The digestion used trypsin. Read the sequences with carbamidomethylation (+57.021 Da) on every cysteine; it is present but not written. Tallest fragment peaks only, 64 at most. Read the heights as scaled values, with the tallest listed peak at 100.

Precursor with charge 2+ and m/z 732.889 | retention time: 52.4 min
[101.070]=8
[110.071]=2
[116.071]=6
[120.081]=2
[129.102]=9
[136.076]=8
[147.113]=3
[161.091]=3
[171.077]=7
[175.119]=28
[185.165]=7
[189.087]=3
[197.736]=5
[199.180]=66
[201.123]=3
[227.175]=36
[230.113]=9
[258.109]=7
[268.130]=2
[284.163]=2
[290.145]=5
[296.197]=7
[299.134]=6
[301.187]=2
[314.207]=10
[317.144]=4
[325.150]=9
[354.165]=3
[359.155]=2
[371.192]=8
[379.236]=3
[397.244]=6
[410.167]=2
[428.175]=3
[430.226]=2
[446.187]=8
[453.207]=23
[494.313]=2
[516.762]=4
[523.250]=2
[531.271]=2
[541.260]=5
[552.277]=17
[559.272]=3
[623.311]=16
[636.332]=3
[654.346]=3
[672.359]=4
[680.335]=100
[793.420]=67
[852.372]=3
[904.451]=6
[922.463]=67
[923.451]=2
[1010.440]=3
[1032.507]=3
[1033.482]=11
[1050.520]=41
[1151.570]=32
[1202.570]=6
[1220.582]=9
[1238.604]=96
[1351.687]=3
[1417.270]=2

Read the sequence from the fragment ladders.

The precursor is at m/z 732.889, its charge is 2+, and its neutral mass is 1463.763 Da.

y ions: C-terminus first, starting mass water plus a proton (19.018):
y1 175.119: +156.101 = R
y2 290.145: +115.026 = D
y3 453.207: +163.062 = Y
y4 552.277: +99.070 = V
y5 623.311: +71.034 = A
y6 680.335: +57.024 = G
y7 793.420: +113.085 = L/I
y8 922.463: +129.043 = E
y9 1050.520: +128.057 = Q
y10 1151.570: +101.050 = T
y11 1238.604: +87.034 = S
y12 1351.687: +113.083 = L/I
From: last y ion; to: whole peptide (MH+); difference: 113.08 = L/I

From a start of one proton (1.007), the b ions read from the N-terminal end:
b2 227.175: +226.168 = a gap consistent with L/I + L/I
b3 314.207: +87.032 = S
b? 672.359: +358.152 = a gap, not read here

Result: LLSTQELGAVYDR, 1463.762 Da (calculated). These steps cannot tell L from I.

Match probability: 0.99
Ions assigned: 175.119 y1, 290.145 y2, 453.207 y3, 552.277 y4, 623.311 y5, 680.335 y6, 793.420 y7, 922.463 y8, 1050.520 y9, 1151.570 y10, 1238.604 y11, 1351.687 y12, 227.175 b2, 314.207 b3, 672.359 b6, 904.451 y8-H2O, 1032.507 y9-H2O, 516.762 y9-H2O^2+, 1220.582 y11-H2O, 296.197 b3-H2O, 397.244 b4-H2O, 654.346 b6-H2O, 199.180 a2, 161.091 int ST-CO, 171.077 int ST-H2O, 189.087 int ST, 201.123 int LS, 230.113 int TQ, 258.109 int QE, 299.134 int STQ-H2O, 317.144 int STQ, 359.155 int TQE, 371.192 int QEL, 430.226 int LSTQ, 446.187 int STQE, 101.070 imm. Q, 136.076 imm. Y